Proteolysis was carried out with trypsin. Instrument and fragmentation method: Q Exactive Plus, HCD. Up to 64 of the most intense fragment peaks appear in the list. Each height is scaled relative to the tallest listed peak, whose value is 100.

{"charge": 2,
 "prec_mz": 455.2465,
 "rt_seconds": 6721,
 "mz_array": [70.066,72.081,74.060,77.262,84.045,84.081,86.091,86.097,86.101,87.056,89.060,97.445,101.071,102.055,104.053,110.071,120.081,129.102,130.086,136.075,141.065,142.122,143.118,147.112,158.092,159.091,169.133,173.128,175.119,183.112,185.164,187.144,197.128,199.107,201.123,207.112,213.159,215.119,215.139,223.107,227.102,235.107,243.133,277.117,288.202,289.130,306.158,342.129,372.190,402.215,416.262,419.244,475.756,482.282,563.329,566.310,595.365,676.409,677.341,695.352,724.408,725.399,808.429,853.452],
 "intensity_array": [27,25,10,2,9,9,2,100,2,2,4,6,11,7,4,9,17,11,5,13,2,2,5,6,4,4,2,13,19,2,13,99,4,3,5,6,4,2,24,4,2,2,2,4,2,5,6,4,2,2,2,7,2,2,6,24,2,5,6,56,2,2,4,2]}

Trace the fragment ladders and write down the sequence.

The uncharged mass of the precursor at m/z 455.2465 (2+) is 908.478 Da.

y series from the C-terminal end, starting value H2O + H+ (19.018):
y1 175.119: +156.101 = R
y2 306.158: +131.039 = M
y3 419.244: +113.086 = L/I
y4 566.310: +147.066 = F
y5 695.352: +129.042 = E
y6 808.429: +113.077 = L/I
End of the y ladder to MH+: 101.06 = T

Sequence matched: TLEFLMR (theoretical mass 908.479 Da). The mass differences alone cannot distinguish L from I.

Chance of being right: 99%
Interpreted peaks: 175.119 is y_1; 306.158 is y_2; 419.244 is y_3; 566.310 is y_4; 695.352 is y_5; 808.429 is y_6; 215.139 is b_2; 158.092 is y_1-NH3; 289.130 is y_2-NH3; 402.215 is y_3-NH3; 677.341 is y_5-H2O; 197.128 is b_2-H2O; 74.060 is a_1; 187.144 is a_2; 243.133 is int LE; 277.117 is int EF; 84.045 is imm(E-H2O); 86.097 is imm(L/I); 102.055 is imm(E); 104.053 is imm(M); 120.081 is imm(F)